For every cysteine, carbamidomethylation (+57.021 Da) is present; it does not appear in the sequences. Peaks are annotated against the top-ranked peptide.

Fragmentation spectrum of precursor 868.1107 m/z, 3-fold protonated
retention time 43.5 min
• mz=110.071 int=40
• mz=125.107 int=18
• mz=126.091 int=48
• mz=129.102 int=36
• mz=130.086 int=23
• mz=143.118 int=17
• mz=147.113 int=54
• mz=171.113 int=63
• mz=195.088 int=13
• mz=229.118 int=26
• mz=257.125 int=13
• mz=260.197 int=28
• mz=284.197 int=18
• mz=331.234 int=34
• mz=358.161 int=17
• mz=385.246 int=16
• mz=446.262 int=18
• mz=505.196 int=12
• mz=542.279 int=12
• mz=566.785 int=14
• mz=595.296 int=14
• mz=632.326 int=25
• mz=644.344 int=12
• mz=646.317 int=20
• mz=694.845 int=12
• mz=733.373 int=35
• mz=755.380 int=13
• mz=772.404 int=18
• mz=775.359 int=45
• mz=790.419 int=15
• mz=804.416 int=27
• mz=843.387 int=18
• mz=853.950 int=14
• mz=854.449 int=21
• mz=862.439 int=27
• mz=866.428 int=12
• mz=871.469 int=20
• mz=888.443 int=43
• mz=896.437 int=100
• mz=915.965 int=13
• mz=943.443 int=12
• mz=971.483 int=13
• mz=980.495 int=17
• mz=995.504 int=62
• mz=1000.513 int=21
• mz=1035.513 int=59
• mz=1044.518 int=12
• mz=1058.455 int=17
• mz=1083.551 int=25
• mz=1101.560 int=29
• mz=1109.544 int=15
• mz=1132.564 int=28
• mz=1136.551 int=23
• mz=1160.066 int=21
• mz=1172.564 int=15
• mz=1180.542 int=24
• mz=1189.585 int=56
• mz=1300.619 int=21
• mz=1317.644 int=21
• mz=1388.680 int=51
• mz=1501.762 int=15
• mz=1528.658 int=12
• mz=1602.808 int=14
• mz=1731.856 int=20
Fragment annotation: y1 +K at 147.113; y2 +L at 260.197; y3 +A at 331.234; y4 +D at 446.262; y6 +GE at 632.326; y7 +T at 733.373; y8 +Y at 896.437; y9 +V at 995.504; y10 +H at 1132.564; y10²⁺ at 566.785; y11 +G at 1189.585; y11²⁺ at 595.296; y12 +Q at 1317.644; y13 +A at 1388.680; y13²⁺ at 694.845; y14 +I at 1501.762; y15 +T at 1602.808; y16 +E at 1731.856; y16²⁺ at 866.428; y17²⁺ +V at 915.965; y20²⁺ +MQQ at 1109.544; y21²⁺ +T at 1160.066; b1 +(ac)-K at 171.113; b2 +L at 284.197; b3 +T at 385.246; b5 +MQ at 644.344; b6 +Q at 772.404; b7 +V at 871.469; b8 +E at 1000.513; b9 +T at 1101.560; b14²⁺ at 804.416; b15²⁺ +V at 853.950; b20²⁺ at 1136.551; y1-H2O at 129.102; y1-NH3 at 130.086; y11-NH3 at 1172.564; y12-NH3 at 1300.619; y18-NH3²⁺ at 971.483; y19-NH3²⁺ at 1035.513; b6-NH3 at 755.380; b7-NH3 at 854.449; b9-H2O at 1083.551; b9-H2O²⁺ at 542.279; a1 at 143.118; precursor-NH3³⁺ at 862.439; int. GH at 195.088; int. VE at 229.118; int. QQ at 257.125; immonium H at 110.071
Possible peptides:
  (ac)-KLTMQQVETIAQGHVYTGEDALK 90%
Modifications: acetylation on the N-terminus | Mass error: -0.2 ppm | Share of listed intensity explained: 80% | Backbone bonds with an ion: 20 of 22 | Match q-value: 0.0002 | Precursor neutral mass: 2601.310 Da | Residues the ladder does not order: M4-Q5, G18-E19

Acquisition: organism=Prevotella intermedia ATCC 25611 = DSM 20706. Conditions of this sample: strain: ATCC 25611. The proteins had been digested by trypsin. Which instrument? Orbitrap Fusion Lumos.